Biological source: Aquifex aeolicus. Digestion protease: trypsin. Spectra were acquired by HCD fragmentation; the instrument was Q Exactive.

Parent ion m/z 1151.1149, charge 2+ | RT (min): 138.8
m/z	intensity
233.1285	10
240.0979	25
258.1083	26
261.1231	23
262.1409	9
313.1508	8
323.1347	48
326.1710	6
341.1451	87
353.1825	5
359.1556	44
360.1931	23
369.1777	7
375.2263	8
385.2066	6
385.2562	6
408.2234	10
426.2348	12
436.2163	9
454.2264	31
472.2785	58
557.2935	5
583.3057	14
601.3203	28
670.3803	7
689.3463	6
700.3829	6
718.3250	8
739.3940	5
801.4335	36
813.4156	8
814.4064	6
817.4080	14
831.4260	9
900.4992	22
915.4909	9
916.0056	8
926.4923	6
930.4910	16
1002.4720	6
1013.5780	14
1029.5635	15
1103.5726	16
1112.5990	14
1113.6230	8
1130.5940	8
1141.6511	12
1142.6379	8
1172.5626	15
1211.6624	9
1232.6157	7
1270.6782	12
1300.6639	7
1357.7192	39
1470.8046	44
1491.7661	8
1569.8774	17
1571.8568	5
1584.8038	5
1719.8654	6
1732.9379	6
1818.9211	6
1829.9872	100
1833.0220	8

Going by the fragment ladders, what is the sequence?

The 2+ precursor ion, m/z 1151.1149, has neutral mass 2300.215 Da.

The y series goes from the C-terminus, and its starting value is water plus a proton (19.018):
y2 262.1409: +243.1231 = a gap (could be D + K, or R + S, in either order)
y3 375.2263: +113.0854 = L/I
y4 472.2785: +97.0522 = P
y5 601.3203: +129.0418 = E
y6 700.3829: +99.0626 = V
y7 801.4335: +101.0506 = T
y8 900.4992: +99.0657 = V
y9 1013.5780: +113.0788 = L/I
y10 1141.6511: +128.0731 = Q
y11 1270.6782: +129.0271 = E
y12 1357.7192: +87.0410 = S
y13 1470.8046: +113.0854 = L/I
y14 1569.8774: +99.0728 = V
y15 1732.9379: +163.0605 = Y
Taking the last y ion from MH+ leaves 568.28 = an open gap

The b series is read from the N-terminus and starts from a proton (1.007):
b2 258.1083: +257.1010 = a gap (could be A + W, or C(+57.02) + P, or E + Q, in either order)
b3 359.1556: +101.0473 = T
b ion 831.4260: +472.2704 = an open gap

Between the cleavages of b 359.1556 and y 1732.9379, by the precursor mass: 210.14 = a gap (could be L/I + P, in either order)

These singly charged ions give only part of the sequence: (257.1010 Da)T(210.14 Da)YVLSEQLVTVEPL(243.1231 Da). L is written for L/I.

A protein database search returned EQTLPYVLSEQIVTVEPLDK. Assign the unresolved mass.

The gap of 257.1010 is EQ, calculated 257.101.
The gap of 210.14 is LP, calculated 210.137.
The gap of 243.1231 is DK, calculated 243.122.
Peptide mass: 2300.215 Da (calculated).

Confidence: 99%
Peak labels: 233.1285 (int(PY-CO)) | 240.0979 (b2-H2O+) | 258.1083 (b2+) | 261.1231 (int(PY)) | 262.1409 (y2+) | 326.1710 (int(VEP)) | 341.1451 (b3-H2O+) | 359.1556 (b3+) | 360.1931 (int(PYV)) | 375.2263 (y3+) | 454.2264 (b4-H2O+) | 472.2785 (y4+) | 583.3057 (y5-H2O+) | 601.3203 (y5+) | 689.3463 (int(PYVLSE)) | 700.3829 (y6+) | 801.4335 (y7+) | 813.4156 (b7-H2O+) | 814.4064 (b7-NH3+) | 831.4260 (b7+) | 900.4992 (y8+) | 915.4909 (y16++) | 926.4923 (b8-H2O+) | 1013.5780 (y9+) | 1141.6511 (y10+) | 1270.6782 (y11+) | 1357.7192 (y12+) | 1470.8046 (y13+) | 1569.8774 (y14+) | 1584.8038 (b14-NH3+) | 1732.9379 (y15+) | 1829.9872 (b16+)